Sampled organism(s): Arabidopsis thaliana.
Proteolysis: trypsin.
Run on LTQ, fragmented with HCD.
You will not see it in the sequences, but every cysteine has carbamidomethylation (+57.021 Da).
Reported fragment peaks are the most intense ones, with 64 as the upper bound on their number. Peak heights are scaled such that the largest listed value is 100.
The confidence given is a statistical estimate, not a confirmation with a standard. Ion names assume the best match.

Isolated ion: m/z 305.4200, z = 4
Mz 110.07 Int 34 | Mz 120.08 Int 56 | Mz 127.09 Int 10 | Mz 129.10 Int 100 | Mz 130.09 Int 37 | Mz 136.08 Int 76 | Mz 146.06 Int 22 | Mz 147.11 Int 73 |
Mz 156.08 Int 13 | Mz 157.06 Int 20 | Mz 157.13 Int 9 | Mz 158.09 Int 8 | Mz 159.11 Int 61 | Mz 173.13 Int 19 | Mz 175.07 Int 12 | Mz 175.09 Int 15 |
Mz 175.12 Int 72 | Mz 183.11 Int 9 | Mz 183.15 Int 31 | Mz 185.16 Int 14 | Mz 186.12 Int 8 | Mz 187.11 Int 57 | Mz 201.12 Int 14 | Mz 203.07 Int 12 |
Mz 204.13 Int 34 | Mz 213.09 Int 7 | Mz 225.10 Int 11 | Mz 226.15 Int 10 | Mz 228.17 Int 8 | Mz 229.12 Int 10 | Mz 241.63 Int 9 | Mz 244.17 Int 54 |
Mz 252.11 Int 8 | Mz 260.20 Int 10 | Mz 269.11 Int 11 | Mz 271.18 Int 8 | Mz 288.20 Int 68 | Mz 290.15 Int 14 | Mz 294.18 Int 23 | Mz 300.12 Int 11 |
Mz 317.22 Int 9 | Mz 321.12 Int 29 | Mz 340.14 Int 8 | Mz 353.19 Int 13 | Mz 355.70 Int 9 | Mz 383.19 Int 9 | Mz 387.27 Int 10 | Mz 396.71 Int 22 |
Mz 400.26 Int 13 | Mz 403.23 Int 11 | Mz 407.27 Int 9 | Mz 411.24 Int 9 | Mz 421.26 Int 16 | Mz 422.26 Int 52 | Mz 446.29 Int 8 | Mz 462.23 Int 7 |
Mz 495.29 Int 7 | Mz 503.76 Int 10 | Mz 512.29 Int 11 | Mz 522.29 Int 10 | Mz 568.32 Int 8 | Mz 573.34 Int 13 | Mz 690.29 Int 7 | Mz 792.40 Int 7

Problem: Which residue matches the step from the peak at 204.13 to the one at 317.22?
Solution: Spacing 113.09 -> leucine or isoleucine (L/I), residue mass 113.08.

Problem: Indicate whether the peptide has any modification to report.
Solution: Modifications to report: none.

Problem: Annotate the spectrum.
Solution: 147.11 y_1, 204.13 y_2, 317.22 y_3, 159.11 y_3++, 568.32 y_5, 353.19 y_6++, 792.40 y_7, 396.71 y_7++, 503.76 y_9++, 129.10 y_1-H2O, 130.09 y_1-NH3, 186.12 y_2-H2O, 187.11 y_2-NH3, 185.16 a_2, 110.07 H immonium

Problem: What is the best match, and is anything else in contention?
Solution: VLDVSHNHIGK [99%]

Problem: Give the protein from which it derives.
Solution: Geranylgeranyl transferase type-2 subunit alpha 1 (RGTA1, Q8VYB7), residues 584 to 594 (other genes whose proteins hold it: 3).

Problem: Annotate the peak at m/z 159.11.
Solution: The peak at m/z 159.11 is the ion y_3++, which here means the last 3 residues (IGK), charge 2+.

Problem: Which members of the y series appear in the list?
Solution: y1, y2, y3, y5, y6, y7 and y9.

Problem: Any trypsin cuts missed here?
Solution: No.